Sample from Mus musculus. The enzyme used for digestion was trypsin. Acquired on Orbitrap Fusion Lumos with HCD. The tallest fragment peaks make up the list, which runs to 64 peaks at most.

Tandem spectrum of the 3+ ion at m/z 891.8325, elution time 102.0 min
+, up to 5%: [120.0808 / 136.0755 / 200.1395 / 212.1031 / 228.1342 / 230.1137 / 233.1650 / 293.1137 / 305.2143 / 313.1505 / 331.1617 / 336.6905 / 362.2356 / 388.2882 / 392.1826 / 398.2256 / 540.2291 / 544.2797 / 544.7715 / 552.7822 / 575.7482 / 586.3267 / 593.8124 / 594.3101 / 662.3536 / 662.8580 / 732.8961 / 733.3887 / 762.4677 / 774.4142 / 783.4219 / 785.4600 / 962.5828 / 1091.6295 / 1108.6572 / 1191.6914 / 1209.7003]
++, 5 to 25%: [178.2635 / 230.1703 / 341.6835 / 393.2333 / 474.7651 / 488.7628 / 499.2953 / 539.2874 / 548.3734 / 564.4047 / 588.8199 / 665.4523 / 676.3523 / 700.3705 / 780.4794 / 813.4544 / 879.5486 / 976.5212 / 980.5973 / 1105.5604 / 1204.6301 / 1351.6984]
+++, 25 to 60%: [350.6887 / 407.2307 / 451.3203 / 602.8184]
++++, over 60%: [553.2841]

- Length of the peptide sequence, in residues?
  The peptide has 18 residues.

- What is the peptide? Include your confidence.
  [TMTpro]-GHSNIYEVFLTQTVDTLK[TMTpro]
Match confidence: 99%

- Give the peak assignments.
  * 120.0808 = immonium F
* 136.0755 = immonium Y
* 200.1395 = internal NI-CO
* 212.1031 = internal TQ-H2O
* 228.1342 = internal NI
* 230.1137 = internal TQ
* 293.1137 = internal YE
* 305.2143 = cleaved tag
* 313.1505 = internal TQT-H2O
* 331.1617 = internal TQT
* 341.6835 = b4-H2O++
* 350.6887 = b4++
* 362.2356 = b1
* 392.1826 = internal YEV
* 398.2256 = b5-H2O++
* 407.2307 = b5++
* 451.3203 = y1
* 488.7628 = b6++
* 499.2953 = b2
* 544.2797 = b7-H2O++
* 544.7715 = b7-NH3++
* 553.2841 = b7++
* 564.4047 = y2
* 586.3267 = b3
* 593.8124 = b8-H2O++
* 594.3101 = b8-NH3++
* 602.8184 = b8++
* 665.4523 = y3
* 676.3523 = b9++
* 700.3705 = b4
* 732.8961 = b10++
* 762.4677 = y4-H2O
* 774.4142 = b11-H2O++
* 780.4794 = y4
* 783.4219 = b11++
* 785.4600 = a5
* 813.4544 = b5
* 879.5486 = y5
* 962.5828 = y6-H2O
* 976.5212 = b6
* 980.5973 = y6
* 1091.6295 = y7-NH3
* 1105.5604 = b7
* 1108.6572 = y7
* 1191.6914 = y8-H2O
* 1204.6301 = b8
* 1209.7003 = y8
* 1351.6984 = b9

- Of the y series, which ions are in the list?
  y1, y2, y3, y4, y5, y6, y7 and y8.

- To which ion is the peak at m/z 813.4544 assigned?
  The peak at m/z 813.4544 is the ion b5, which here means the first 5 residues (GHSNI), charge 1+.

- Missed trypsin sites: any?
  Missed sites: 0.